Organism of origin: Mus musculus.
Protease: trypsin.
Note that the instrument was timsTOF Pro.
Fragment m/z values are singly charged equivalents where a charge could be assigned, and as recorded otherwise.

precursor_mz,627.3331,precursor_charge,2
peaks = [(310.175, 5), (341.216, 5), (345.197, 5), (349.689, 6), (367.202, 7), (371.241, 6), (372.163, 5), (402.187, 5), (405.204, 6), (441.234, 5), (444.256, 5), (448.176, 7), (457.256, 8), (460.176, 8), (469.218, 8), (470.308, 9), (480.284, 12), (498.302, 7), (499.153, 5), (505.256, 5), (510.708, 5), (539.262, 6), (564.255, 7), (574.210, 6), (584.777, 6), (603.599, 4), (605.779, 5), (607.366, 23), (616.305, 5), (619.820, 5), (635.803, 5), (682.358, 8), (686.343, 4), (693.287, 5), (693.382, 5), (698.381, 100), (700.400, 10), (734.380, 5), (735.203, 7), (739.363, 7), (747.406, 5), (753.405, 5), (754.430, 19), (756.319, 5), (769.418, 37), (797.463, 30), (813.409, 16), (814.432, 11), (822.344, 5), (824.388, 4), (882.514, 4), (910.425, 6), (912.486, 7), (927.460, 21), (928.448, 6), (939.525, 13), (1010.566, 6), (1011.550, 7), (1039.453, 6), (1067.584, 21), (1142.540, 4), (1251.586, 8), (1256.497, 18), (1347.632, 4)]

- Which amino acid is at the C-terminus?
  Arginine (R)

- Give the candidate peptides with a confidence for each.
  * WGAGIAPPVTER (confident, 99%)

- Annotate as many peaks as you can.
  349.689 -> y6++; 372.163 -> b4+; 405.204 -> y3+; 698.381 -> y6+; 769.418 -> y7+; 882.514 -> y8+; 939.525 -> y9+; 1010.566 -> y10+; 1067.584 -> y11+